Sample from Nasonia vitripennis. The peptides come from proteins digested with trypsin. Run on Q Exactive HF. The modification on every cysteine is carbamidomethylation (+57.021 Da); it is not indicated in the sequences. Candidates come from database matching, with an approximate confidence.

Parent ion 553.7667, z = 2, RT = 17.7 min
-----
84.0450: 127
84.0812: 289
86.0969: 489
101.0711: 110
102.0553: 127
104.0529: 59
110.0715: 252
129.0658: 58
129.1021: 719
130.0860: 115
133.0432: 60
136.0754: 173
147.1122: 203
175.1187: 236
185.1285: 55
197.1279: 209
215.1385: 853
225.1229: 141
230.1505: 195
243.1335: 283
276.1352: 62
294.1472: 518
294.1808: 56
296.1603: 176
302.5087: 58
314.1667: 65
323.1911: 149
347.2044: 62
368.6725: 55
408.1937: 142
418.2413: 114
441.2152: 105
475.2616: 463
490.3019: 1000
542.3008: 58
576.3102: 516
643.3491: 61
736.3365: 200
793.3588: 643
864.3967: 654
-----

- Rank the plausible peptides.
  ELAGCTGATAR, confident

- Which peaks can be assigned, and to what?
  {"84.0450": "imm E-H2O", "86.0969": "imm L/I", "101.0711": "int AG-CO", "102.0553": "a1", "129.0658": "int AG", "133.0432": "imm C(cam)", "175.1187": "y1", "185.1285": "int LA", "215.1385": "a2", "225.1229": "b2-H2O", "243.1335": "b2", "296.1603": "b3-H2O", "314.1667": "b3", "347.2044": "y3", "368.6725": "y7++", "418.2413": "y4", "475.2616": "y5", "576.3102": "y6", "736.3365": "y7", "793.3588": "y8", "864.3967": "y9"}

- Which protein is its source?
  PX domain-containing protein (A0A7M7T7P7), residues 332 to 342.

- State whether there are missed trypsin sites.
  The peptide contains none.

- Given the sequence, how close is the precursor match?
  Computed m/z 553.7666, giving +0.2 ppm error.

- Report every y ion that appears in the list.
  y1, y3, y4, y5, y6, y7, y8 and y9.